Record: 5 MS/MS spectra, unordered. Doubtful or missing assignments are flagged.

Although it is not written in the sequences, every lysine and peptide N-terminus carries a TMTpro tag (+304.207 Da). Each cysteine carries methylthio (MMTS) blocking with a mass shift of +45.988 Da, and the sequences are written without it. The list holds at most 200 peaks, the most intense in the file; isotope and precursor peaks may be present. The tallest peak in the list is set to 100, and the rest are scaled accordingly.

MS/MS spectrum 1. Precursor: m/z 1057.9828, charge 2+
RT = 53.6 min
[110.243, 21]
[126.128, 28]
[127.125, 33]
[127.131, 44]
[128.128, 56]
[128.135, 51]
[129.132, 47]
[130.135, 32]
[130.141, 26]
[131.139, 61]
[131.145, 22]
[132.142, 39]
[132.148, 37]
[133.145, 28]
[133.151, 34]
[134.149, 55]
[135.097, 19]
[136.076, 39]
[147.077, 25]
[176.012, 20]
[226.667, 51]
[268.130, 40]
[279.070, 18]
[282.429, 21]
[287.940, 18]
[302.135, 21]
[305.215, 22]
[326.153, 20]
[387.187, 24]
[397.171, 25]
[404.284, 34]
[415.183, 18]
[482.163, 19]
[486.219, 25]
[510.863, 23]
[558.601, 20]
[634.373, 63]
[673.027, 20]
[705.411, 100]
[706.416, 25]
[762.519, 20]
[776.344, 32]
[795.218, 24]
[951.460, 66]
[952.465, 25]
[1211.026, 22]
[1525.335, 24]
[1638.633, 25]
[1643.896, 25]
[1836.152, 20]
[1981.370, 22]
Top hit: VTEAPCYPGAPSTEASGQ
Est. probability: 0.90
Molecular formula: C83[13C]7H140N20[15N]2O32S2
Bond coverage: 6 of 17
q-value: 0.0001
Protein: Alpha-taxilin (TXLNA, P40222)
Order not shown by the fragments: T2-E3, P5-C6, Y7-A10, P11-G17
Interpreted peaks:
705.411 b4+
951.460 b6+
634.373 b3+
131.139 reporter ion
128.128 reporter ion
134.149 reporter ion
128.135 reporter ion
129.132 reporter ion
127.131 reporter ion
132.142 reporter ion
136.076 imm(Y)
132.148 reporter ion
133.151 reporter ion
404.284 b1+
127.125 reporter ion
776.344 y8+
130.135 reporter ion
126.128 reporter ion
133.145 reporter ion
130.141 reporter ion
147.077 y1+
952.465 b6+ 13C
706.416 b4+ 13C
486.219 int(PSTEA)
131.145 reporter ion
305.215 tag ion
302.135 int(TEA)
415.183 int(PSTE)

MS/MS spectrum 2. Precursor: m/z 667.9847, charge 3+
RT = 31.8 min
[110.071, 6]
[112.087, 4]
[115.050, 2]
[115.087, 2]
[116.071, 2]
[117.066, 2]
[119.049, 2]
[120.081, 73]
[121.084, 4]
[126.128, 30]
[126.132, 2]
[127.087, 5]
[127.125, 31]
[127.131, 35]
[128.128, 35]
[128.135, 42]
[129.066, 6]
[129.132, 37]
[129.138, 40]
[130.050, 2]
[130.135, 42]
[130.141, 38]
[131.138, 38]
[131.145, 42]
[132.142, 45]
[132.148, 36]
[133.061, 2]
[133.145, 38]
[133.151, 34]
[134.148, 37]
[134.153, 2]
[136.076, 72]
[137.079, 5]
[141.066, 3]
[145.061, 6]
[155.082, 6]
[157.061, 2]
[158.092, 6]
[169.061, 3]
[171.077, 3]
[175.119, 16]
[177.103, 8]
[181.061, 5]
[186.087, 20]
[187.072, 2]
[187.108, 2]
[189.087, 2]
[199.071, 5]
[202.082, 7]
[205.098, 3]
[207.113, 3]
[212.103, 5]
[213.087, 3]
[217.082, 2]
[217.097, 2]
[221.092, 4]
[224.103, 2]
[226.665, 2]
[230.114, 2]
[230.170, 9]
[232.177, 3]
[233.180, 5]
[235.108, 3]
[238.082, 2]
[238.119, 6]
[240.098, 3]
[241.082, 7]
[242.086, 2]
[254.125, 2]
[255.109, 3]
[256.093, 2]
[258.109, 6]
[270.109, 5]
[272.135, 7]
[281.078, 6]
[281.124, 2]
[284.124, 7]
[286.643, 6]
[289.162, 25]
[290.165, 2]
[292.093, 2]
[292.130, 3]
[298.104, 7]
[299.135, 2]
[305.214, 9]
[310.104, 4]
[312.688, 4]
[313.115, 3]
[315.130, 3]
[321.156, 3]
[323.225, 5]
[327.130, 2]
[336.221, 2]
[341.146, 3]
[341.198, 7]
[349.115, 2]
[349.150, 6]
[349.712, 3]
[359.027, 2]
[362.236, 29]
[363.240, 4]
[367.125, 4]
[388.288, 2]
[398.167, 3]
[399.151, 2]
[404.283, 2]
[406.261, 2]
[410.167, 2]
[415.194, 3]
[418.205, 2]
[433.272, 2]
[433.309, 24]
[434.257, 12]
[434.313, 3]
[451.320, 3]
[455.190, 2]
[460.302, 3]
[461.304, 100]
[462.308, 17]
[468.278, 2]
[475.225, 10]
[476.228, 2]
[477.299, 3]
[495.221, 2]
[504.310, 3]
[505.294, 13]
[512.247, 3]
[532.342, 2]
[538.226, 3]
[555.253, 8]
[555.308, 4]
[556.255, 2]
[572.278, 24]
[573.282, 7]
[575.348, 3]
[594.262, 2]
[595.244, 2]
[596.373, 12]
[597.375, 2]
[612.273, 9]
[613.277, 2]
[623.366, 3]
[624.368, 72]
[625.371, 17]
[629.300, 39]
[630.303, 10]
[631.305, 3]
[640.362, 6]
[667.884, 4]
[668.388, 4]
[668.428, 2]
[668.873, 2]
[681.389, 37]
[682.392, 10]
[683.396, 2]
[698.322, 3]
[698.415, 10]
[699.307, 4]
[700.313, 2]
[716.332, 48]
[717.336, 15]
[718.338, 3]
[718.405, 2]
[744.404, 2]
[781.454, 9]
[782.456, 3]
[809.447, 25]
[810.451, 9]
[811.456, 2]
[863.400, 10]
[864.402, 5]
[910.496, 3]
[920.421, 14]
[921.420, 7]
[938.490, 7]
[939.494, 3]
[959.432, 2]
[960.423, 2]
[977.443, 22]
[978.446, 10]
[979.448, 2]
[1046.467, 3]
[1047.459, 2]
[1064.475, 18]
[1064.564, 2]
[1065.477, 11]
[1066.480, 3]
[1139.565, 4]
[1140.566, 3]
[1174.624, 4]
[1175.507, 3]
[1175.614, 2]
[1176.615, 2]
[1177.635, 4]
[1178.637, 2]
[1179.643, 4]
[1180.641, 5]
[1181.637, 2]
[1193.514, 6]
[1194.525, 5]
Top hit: GVYGQESGGFSGPGENR
Est. probability: 0.99
Molecular formula: C79[13C]7H129N23[15N]2O30
Bond coverage: 16 of 16
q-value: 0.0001
Protein: RNA-binding protein EWS (EWSR1, Q01844)
Order not shown by the fragments: none
Interpreted peaks:
461.304 b2+
120.081 imm(F)
136.076 imm(Y)
624.368 b3+
716.332 y7+
132.142 reporter ion
131.145 reporter ion
130.135 reporter ion
128.135 reporter ion
129.138 reporter ion
629.300 y6+
130.141 reporter ion
131.138 reporter ion
133.145 reporter ion
129.132 reporter ion
681.389 b4+
134.148 reporter ion
132.148 reporter ion
127.131 reporter ion
128.128 reporter ion
133.151 reporter ion
127.125 reporter ion
126.128 reporter ion
362.236 b1+
809.447 b5+
289.162 y2+
433.309 a2+
572.278 y5+
977.443 y10+
186.087 int(GQ)
1064.475 y11+
625.371 b3+ 13C
462.308 b2+ 13C
175.119 y1+
717.336 y7+ 13C
920.421 y9+
596.373 a3+
1065.477 y11+ 13C
630.303 y6+ 13C
978.446 y10+ 13C
682.392 b4+ 13C
475.225 y4+
863.400 y8+
810.451 b5+ 13C
305.214 tag ion
612.273 y6-NH3+
781.454 a5+
555.253 y5-NH3+
177.103 int(GF-CO)
921.420 y9+ 13C
284.124 int(PGE)
272.135 y2-NH3+
573.282 y5+ 13C
938.490 b6+
202.082 int(SGG)
286.643 y5++
155.082 int(GP)
158.092 y1-NH3+
238.119 y4++
258.109 int(QE)
349.150 int(YGQ)
1193.514 y12+
145.061 int(SG)
199.071 int(ES-H2O)
127.087 int(GP-CO)
212.103 int(GPG)
137.079 imm(Y) 13C
864.402 y8+ 13C
1194.525 y12+ 13C
221.092 int(YG)
121.084 imm(F) 13C
112.087 imm(R-NH3)
1139.565 b9+
699.307 y7-NH3+
363.240 b1+ 13C
434.313 a2+ 13C
398.167 int(PGEN)
341.146 int(GPGE)
939.494 b6+ 13C
1175.507 y12-H2O+
1140.566 b9+ 13C
169.061 int(GE-H2O)
782.456 a5+ 13C
240.098 int(QE-H2O)
631.305 y6+ 13C2
1066.480 y11+ 13C2
698.322 y7-H2O+
207.113 int(FS-CO)
235.108 int(FS)
910.496 a6+
205.098 int(GF)
292.130 int(GFS)
315.130 int(GQE)
1046.467 y11-H2O+
718.338 y7+ 13C2
476.228 y4+ 13C
597.375 a3+ 13C
959.432 y10-H2O+
290.165 y2+ 13C
556.255 y5-NH3+ 13C
811.456 b5+ 13C2
418.205 y3+
299.135 int(SGPG)
613.277 y6-NH3+ 13C
117.066 int(SG-CO)
187.072 int(GE)
126.132 reporter ion
683.396 b4+ 13C2
960.423 y10-NH3+
134.153 reporter ion
979.448 y10+ 13C2
217.097 int(FS-H2O)
230.114 int(QE-CO)
115.050 int(GG)
217.082 int(ES)
189.087 int(ES-CO)
700.313 y7-NH3+ 13C

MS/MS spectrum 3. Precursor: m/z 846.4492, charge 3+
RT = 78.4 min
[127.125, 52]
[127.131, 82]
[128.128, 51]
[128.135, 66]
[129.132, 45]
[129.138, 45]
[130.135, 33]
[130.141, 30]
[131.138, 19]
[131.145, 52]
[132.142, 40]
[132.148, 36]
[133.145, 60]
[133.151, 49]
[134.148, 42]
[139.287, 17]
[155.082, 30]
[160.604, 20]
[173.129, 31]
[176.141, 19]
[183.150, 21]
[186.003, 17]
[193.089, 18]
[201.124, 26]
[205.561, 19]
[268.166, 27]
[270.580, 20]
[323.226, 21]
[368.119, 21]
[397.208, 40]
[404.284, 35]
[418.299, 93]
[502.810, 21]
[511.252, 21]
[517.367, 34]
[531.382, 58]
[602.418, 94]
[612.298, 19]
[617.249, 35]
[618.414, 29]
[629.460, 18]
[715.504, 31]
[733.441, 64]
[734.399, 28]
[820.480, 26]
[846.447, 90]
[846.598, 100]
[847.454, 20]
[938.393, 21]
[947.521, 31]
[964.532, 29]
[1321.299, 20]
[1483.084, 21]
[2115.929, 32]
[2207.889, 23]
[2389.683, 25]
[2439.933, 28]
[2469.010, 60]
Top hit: VLTDSGSLDSTIPGIENTITVT
Est. probability: 0.90
Molecular formula: C103[13C]7H186N24[15N]2O41
Bond coverage: 7 of 21
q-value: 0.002
Protein: Protein LYRIC (MTDH, Q86UE4)
Order not shown by the fragments: G6-S7, L8-P13, G14-T22
Interpreted peaks:
127.131 reporter ion
128.135 reporter ion
733.441 b4+
133.145 reporter ion
127.125 reporter ion
131.145 reporter ion
128.128 reporter ion
133.151 reporter ion
129.132 reporter ion
129.138 reporter ion
134.148 reporter ion
132.142 reporter ion
397.208 int(PGIE)
132.148 reporter ion
404.284 b1+
517.367 b2+
130.135 reporter ion
947.521 y9+
130.141 reporter ion
964.532 b7+
618.414 b3+
268.166 int(IPG)
820.480 b5+
201.124 y2-H2O+
511.252 int(PGIEN)
612.298 int(PGIENT)
131.138 reporter ion

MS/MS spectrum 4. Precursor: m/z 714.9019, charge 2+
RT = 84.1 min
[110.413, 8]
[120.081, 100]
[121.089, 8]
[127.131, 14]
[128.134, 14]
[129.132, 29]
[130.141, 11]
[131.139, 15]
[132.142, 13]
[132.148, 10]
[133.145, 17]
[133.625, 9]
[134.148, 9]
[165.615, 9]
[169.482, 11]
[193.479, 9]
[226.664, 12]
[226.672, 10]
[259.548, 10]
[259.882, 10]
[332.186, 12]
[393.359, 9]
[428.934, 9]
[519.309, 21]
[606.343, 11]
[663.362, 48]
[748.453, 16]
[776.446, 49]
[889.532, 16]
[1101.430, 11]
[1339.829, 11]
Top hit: ATEGILFFNL
Est. probability: 0.75
Interpreted peaks:
120.081 imm(F)
776.446 b5+
663.362 b4+
129.132 reporter ion
133.145 reporter ion
748.453 a5+
889.532 b6+
131.139 reporter ion
128.134 reporter ion
127.131 reporter ion
132.142 reporter ion
606.343 b3+
130.141 reporter ion
132.148 reporter ion
134.148 reporter ion

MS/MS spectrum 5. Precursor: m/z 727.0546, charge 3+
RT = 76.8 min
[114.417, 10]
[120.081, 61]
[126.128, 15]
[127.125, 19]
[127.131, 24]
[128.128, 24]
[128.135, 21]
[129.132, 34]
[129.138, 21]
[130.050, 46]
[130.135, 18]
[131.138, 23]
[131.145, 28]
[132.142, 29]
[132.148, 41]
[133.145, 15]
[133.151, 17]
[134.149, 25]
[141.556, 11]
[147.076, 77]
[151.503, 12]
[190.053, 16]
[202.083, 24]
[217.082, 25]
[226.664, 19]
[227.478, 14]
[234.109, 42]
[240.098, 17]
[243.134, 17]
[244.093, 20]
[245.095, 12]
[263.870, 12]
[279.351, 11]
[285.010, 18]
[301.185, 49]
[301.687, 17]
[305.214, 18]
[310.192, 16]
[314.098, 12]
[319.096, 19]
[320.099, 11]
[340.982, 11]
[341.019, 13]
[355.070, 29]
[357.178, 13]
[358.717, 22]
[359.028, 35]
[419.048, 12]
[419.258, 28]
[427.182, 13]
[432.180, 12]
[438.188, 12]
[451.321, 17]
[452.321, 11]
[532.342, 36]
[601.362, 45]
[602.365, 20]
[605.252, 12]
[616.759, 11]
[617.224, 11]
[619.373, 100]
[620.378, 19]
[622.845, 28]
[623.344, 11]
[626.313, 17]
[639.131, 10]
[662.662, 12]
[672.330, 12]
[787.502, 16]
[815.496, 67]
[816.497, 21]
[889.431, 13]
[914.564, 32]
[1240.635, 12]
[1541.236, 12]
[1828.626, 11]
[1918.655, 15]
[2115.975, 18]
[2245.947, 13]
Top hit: NLSPVVSNELLEQAFSQ
Est. probability: 0.90
Molecular formula: C90[13C]7H156N22[15N]2O32
Bond coverage: 7 of 16
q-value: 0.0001
Protein: Paraspeckle component 1 (PSPC1, Q8WXF1)
Order not shown by the fragments: P4-V5, S7-F15
Interpreted peaks:
619.373 b3+
147.076 y1+
815.496 b5+
120.081 imm(F)
601.362 b3-H2O+
234.109 y2+
132.148 reporter ion
532.342 b2+
129.132 reporter ion
914.564 b6+
132.142 reporter ion
131.145 reporter ion
419.258 b1+
134.149 reporter ion
217.082 y2-NH3+
127.131 reporter ion
202.083 int(SN)
128.128 reporter ion
131.138 reporter ion
128.135 reporter ion
129.138 reporter ion
816.497 b5+ 13C
244.093 int(NE)
602.365 b3-H2O+ 13C
620.378 b3+ 13C
127.125 reporter ion
305.214 tag ion
130.135 reporter ion
243.134 int(EL)
133.151 reporter ion
626.313 int(PVVSNE)
787.502 a5+
133.145 reporter ion
126.128 reporter ion
357.178 int(NEL)

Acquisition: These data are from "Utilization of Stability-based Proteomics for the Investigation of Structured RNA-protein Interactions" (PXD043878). The material is from Homo sapiens. Digested with trypsin. Fragmentation was carried out by HCD, with Orbitrap Exploris 480 as the instrument.